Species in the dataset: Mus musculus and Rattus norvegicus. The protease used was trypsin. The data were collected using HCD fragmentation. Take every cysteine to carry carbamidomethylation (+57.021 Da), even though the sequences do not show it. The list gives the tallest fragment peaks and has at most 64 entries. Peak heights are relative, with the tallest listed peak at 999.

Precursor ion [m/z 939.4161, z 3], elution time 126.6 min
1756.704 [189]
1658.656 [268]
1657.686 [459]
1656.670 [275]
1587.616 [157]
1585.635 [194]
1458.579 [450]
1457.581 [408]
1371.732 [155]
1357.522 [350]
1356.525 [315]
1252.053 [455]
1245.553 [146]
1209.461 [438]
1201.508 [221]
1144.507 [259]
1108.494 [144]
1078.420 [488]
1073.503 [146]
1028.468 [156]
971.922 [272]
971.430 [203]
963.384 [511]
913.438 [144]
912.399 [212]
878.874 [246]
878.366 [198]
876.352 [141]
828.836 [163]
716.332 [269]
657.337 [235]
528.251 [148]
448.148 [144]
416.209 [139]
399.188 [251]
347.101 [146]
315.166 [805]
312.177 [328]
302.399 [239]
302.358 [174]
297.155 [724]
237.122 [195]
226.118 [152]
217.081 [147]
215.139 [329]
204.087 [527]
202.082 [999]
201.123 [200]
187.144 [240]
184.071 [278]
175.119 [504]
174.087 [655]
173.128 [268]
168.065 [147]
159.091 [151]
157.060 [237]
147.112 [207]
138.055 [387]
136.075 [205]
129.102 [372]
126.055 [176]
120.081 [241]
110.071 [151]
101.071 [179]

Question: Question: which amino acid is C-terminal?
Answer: Arginine (R)

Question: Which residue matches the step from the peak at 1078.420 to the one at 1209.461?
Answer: Measured gap 131.041 versus residue mass 131.040: a match to methionine (M).

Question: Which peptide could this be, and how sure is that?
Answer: NSITDACLSVVAQTFMDSCSTSEHR, probability 99%

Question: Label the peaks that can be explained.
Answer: 101.071 [imm. Q]; 110.071 [imm. H]; 120.081 [imm. F]; 173.128 [int. SI-CO]; 174.087 [a2]; 175.119 [y1]; 184.071 [b2-H2O]; 187.144 [int. IT-CO]; 201.123 [int. SI]; 202.082 [b2]; 215.139 [int. IT]; 217.081 [int. TD]; 297.155 [b3-H2O]; 312.177 [y2]; 315.166 [b3]; 347.101 [int. DAC]; 399.188 [b4-NH3]; 416.209 [b4]; 448.148 [int. TDAC]; 528.251 [y4]; 716.332 [y6]; 828.836 [y14++]; 876.352 [y7]; 878.366 [y15++]; 878.874 [y15++ 13C]; 963.384 [y8]; 971.430 [y17++]; 971.922 [y17++ 13C]; 1078.420 [y9]; 1209.461 [y10]; 1356.525 [y11]; 1357.522 [y11 13C]; 1457.581 [y12]; 1458.579 [y12 13C]; 1585.635 [y13]; 1656.670 [y14]; 1657.686 [y14 13C]

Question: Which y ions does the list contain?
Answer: y1, y2, y4, y6, y7, y8, y9, y10, y11, y12, y13, y14, y15 and y17.

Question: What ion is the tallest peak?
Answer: m/z 202.082 = b2; the first 2 residues (NS), charge 1+.

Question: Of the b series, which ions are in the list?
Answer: b2, b3 and b4.

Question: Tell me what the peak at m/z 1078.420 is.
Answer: The ion observed at m/z 1078.420 is y9. It represents the last 9 residues (DSCSTSEHR), charge 1+.